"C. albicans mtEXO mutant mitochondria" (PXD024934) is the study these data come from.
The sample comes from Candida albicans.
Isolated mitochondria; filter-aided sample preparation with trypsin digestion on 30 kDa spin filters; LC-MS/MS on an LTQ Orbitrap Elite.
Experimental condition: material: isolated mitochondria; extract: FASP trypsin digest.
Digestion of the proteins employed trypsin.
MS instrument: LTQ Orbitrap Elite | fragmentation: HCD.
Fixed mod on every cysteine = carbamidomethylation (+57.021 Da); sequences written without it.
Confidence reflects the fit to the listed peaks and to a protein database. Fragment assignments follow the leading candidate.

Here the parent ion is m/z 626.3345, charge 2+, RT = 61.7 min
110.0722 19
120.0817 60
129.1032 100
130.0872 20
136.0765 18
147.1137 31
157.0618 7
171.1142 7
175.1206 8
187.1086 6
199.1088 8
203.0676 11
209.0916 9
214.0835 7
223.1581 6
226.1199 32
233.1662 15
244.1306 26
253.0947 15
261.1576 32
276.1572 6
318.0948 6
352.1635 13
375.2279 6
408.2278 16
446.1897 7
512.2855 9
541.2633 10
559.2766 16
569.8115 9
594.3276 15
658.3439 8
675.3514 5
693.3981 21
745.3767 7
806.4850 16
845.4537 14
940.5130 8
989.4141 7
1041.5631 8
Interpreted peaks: 120.0817 -> immonium F, 129.1032 -> y1-H2O, 130.0872 -> y1-NH3, 147.1137 -> y1, 187.1086 -> int. VS, 203.0676 -> b2, 244.1306 -> y2-NH3, 261.1576 -> y2, 318.0948 -> b3, 408.2278 -> y3, 446.1897 -> b4, 541.2633 -> b5-H2O, 559.2766 -> b5, 594.3276 -> y5, 658.3439 -> b6, 693.3981 -> y6, 745.3767 -> b7, 806.4850 -> y7
Candidates, best first:
  SDDKLVSVFNK 99%
Modifications: none; Formula: C55H90N14O19; Calculated monoisotopic mass: 1250.6507 Da; Mass error: +3.0 ppm; Share of listed intensity explained: 63%; Backbone bonds with an ion: 9 of 10